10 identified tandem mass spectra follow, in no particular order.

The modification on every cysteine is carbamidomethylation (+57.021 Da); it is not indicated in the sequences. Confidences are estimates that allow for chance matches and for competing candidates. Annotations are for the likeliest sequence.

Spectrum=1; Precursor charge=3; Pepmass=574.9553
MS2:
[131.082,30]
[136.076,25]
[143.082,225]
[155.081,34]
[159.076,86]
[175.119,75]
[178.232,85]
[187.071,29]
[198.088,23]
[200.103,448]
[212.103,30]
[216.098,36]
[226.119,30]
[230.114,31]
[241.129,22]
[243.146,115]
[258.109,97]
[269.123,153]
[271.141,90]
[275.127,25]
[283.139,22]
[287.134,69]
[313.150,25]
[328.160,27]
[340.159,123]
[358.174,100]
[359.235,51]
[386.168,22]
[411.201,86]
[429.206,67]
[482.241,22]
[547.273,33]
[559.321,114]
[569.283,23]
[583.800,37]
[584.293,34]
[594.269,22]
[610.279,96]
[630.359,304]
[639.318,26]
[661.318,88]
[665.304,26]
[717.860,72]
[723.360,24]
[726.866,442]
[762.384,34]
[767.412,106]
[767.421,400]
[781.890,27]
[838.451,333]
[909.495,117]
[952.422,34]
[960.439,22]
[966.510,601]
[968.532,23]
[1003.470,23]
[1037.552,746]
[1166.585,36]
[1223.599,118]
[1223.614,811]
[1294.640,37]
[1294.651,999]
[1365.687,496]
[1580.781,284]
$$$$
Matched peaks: y1 175.119 | y5 559.321 | y6 630.359 | y7 767.412 | y8 838.451 | y9 909.495 | y10 966.510 | y11 1037.552 | y12 1166.585 | y12 2+ 583.800 | y13 1223.614 | y14 1294.651 | y15 1365.687 | y16 2+ 726.866 | y17 2+ 762.384 | y18 1580.781 | b2 143.082 | b3 200.103 | b4 271.141 | b5 358.174 | b6 429.206 | y14-NH3 2+ 639.318 | y16-H2O 2+ 717.860 | y18-H2O 2+ 781.890 | b5-H2O 340.159 | b6-H2O 411.201 | b7-H2O 482.241 | a4 243.146 | precursor-NH3 3+ 569.283 | int AS-CO 131.082 | int AS 159.076 | int GE 187.071 | int GAS-H2O 198.088 | int ASA-H2O 212.103 | int GAS 216.098 | int ASA 230.114 | int AGE 258.109 | int AGAS 287.134
What it could be: {"AAGASAAGEAGAAHAAELAR": "near certain, 99%"}

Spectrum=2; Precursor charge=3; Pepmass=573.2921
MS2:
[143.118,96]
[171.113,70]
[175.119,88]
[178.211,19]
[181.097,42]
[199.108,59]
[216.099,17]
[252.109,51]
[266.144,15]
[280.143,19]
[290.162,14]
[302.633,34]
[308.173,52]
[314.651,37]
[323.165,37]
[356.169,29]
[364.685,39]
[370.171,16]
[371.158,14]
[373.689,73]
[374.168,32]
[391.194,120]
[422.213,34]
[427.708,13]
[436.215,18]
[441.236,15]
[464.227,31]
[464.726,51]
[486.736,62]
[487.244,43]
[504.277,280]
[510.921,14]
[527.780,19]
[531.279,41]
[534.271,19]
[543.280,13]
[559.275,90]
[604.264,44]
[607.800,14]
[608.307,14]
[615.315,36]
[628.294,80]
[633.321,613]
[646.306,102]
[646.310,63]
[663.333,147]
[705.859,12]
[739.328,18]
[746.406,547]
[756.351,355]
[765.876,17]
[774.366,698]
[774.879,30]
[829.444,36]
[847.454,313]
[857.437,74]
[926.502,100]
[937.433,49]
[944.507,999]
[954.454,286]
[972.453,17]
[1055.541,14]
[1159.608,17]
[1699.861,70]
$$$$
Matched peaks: y1 175.119 | y3 391.194 | y4 504.277 | y5 633.321 | y6 746.406 | y7 847.454 | y8 944.507 | y10 1159.608 | y12 2+ 705.859 | b2 171.113 | b3 308.173 | b4 422.213 | b5 559.275 | b5 2+ 280.143 | b6 646.306 | b7 774.366 | b8 2+ 436.215 | b9 2+ 486.736 | b10 2+ 543.280 | b11 2+ 607.800 | y3-NH3 374.168 | y5-H2O 615.315 | y7-H2O 829.444 | y8-H2O 926.502 | y9-NH3 1055.541 | y9-H2O 2+ 527.780 | y13-NH3 2+ 765.876 | b3-H2O 290.162 | b6-H2O 628.294 | b6-H2O 2+ 314.651 | b7-H2O 756.351 | b9-H2O 954.454 | b10-H2O 2+ 534.271 | a2 143.118 | a5 531.279 | int PT-H2O 181.097 | int PT 199.108 | int SQ 216.099 | int HN 252.109 | int PTIE 441.236
What it could be: {"GLHNHSQPTIEISER": "near certain, 99%"}

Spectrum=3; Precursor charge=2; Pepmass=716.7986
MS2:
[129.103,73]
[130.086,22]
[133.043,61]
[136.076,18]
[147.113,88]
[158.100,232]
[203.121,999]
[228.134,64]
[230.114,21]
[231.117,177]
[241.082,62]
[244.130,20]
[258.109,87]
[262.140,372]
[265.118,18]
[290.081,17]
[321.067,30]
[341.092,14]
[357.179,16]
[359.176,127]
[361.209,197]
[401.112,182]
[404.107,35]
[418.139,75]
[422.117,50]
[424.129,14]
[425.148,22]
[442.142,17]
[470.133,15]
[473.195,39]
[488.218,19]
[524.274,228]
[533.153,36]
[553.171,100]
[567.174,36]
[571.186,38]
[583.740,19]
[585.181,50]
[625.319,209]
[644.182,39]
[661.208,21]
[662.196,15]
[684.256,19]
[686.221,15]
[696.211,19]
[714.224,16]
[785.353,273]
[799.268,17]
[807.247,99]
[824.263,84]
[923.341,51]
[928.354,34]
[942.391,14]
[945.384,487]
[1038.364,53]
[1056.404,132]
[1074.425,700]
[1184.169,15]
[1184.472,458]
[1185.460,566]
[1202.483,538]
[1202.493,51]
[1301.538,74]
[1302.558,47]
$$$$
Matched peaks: y1 147.113 | y2 262.140 | y3 361.209 | y4 524.274 | y5 625.319 | y6 785.353 | y7 945.384 | y7 2+ 473.195 | y8 1074.425 | y9 1202.483 | b2 231.117 | b3 359.176 | b4 488.218 | y1-H2O 129.103 | y1-NH3 130.086 | y2-H2O 244.130 | y7-NH3 928.354 | y9-H2O 1184.472 | y9-NH3 1185.460 | a2 203.121 | int VQ 228.134 | int QE-CO 230.114 | int QE 258.109 | int TY 265.118 | int EC 290.081 | int CC 321.067 | int VQE 357.179 | int CCT-H2O 404.107 | int QEC 418.139 | int CCT 422.117 | int CTY 425.148 | int CCTY 585.181 | immonium C(cam) 133.043 | immonium Y 136.076
What it could be: {"MVQECCTYVDK": "near certain, 99%"}

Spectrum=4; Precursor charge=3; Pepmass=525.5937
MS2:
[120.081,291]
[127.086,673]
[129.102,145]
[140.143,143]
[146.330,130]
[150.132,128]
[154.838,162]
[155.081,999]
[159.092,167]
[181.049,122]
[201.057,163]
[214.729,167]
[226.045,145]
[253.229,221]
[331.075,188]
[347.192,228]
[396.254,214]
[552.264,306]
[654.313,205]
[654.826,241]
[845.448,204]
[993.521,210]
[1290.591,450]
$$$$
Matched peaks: y3 347.192 | y7 845.448 | y10 2+ 654.313 | b2 155.081 | y1-H2O 129.102 | y9-H2O 2+ 552.264 | y10-NH3 1290.591 | a2 127.086 | immonium F 120.081 | immonium W 159.092
What it could be: {"GPLWEM[Oxidation]FTLHAEK": "very likely, 90%"}

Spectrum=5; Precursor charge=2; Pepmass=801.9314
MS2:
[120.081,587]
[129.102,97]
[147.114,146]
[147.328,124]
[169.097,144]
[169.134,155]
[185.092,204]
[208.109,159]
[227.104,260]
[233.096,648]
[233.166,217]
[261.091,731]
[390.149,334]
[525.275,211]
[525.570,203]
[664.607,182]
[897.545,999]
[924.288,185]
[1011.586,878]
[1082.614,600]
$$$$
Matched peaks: y1 147.114 | y8 897.545 | y9 1011.586 | y10 1082.614 | b2 261.091 | y1-H2O 129.102 | b3-H2O 390.149 | a2 233.096 | immonium F 120.081
What it could be: {"EMFLANPDQLALLK": "very likely, 90%"}

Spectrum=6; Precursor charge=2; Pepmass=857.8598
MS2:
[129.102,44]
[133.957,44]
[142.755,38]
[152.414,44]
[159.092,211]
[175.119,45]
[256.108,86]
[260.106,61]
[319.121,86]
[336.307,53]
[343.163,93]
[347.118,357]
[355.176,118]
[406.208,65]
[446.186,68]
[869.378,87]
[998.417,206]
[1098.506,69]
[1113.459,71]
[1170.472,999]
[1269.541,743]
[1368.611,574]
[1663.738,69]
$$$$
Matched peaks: y1 175.119 | y4 406.208 | y8 869.378 | y9 998.417 | y10 1113.459 | y11 1170.472 | y12 1269.541 | y13 1368.611 | b2 347.118 | b3 446.186 | a2 319.121 | int CV 260.106 | immonium W 159.092
What it could be: {"WCVVGDENYGEGSSR": "near certain, 99%"}

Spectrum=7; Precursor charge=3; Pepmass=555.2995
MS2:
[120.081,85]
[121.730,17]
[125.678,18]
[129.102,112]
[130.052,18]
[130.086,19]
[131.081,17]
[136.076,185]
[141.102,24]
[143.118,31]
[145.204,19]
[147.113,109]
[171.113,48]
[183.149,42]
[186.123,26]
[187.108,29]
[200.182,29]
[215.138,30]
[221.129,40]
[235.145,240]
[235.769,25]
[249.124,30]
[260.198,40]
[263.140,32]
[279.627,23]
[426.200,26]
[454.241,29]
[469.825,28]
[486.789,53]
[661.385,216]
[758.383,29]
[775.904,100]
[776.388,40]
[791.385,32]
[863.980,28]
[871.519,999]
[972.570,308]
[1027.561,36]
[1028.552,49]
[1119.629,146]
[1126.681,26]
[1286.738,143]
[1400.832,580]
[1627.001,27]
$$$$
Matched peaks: y5 661.385 | y7 871.519 | y8 972.570 | y8 2+ 486.789 | y9 1119.629 | y14 2+ 775.904 | b2 171.113 | b5-H2O 426.200 | a2 143.118 | int TF-CO 221.129 | int TF 249.124 | immonium F 120.081
What it could be: {"LGDGTTFTPINMIKR": "very likely, 90%"}

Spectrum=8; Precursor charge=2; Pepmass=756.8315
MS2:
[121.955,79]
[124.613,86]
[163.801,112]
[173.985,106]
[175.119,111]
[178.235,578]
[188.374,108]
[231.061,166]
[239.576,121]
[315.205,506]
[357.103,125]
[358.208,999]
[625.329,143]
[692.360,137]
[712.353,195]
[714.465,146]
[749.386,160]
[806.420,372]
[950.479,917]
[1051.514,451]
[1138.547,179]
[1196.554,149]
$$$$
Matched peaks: y1 175.119 | y6 692.360 | y7 749.386 | y8 806.420 | y10 950.479 | y11 1051.514 | y12 1138.547 | b2 231.061 | b4-H2O 357.103
What it could be: {"DDSGSTGSGGPGSYLR": "near certain, 99%"}

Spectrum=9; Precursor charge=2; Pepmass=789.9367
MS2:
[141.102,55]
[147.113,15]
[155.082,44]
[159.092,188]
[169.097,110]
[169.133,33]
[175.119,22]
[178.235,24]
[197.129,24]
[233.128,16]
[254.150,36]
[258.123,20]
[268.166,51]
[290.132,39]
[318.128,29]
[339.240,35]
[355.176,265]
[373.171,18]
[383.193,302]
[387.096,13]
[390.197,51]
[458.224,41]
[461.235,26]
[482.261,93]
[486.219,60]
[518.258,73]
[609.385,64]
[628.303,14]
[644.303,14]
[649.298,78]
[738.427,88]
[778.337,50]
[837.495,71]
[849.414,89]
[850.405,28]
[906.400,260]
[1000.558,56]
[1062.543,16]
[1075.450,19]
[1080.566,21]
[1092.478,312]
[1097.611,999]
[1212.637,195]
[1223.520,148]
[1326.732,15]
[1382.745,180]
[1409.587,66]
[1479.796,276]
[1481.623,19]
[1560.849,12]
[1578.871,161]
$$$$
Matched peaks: y1 175.119 | y5 609.385 | y6 738.427 | y7 837.495 | y8 1000.558 | y9 1097.611 | y10 1212.637 | y12 1382.745 | y13 1479.796 | b2 197.129 | b3 254.150 | b5 482.261 | a2 169.133 | precursor 1578.871 | int PG 155.082 | int PGL 268.166 | int PGLD 383.193
What it could be: {"VPGLDPYVEHALLR": "near certain, 99%"}

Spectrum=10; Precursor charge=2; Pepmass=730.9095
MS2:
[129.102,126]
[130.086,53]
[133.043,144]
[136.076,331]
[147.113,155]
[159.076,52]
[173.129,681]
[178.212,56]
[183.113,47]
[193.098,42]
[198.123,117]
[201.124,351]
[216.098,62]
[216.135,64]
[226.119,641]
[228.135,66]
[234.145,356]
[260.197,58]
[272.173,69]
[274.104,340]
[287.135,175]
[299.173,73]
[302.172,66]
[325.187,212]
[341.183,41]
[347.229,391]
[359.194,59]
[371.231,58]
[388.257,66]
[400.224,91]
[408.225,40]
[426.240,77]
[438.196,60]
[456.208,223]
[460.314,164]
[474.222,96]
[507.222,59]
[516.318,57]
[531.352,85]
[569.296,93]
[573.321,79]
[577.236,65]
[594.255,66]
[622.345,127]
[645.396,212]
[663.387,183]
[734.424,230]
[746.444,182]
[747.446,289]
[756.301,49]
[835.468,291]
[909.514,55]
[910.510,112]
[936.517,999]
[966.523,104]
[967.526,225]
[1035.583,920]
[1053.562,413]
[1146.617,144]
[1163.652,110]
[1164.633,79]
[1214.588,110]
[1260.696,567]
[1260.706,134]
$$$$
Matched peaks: y1 147.113 | y2 260.197 | y3 388.257 | y4 516.318 | y5 663.387 | y6 734.424 | y7 835.468 | y8 936.517 | y9 1035.583 | y10 1163.652 | y11 1260.696 | b2 201.124 | b4 426.240 | y1-H2O 129.102 | y1-NH3 130.086 | y3-NH3 371.231 | y10-NH3 1146.617 | y10-H2O 2+ 573.321 | y11-NH3 2+ 622.345 | b2-H2O 183.113 | b4-H2O 408.225 | a2 173.129 | int PQ-CO 198.123 | int PQ 226.119 | int QV 228.135 | int VTT 302.172 | int PQV 325.187
What it could be: {"ISPQVTTAFQQLK": "near certain, 99%"}

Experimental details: The study covers Spodoptera frugiperda and Trichoplusia ni. The proteins had been digested by trypsin. The peak lists were processed by MaxQuant, which moves fragments of known charge to their 1+ m/z.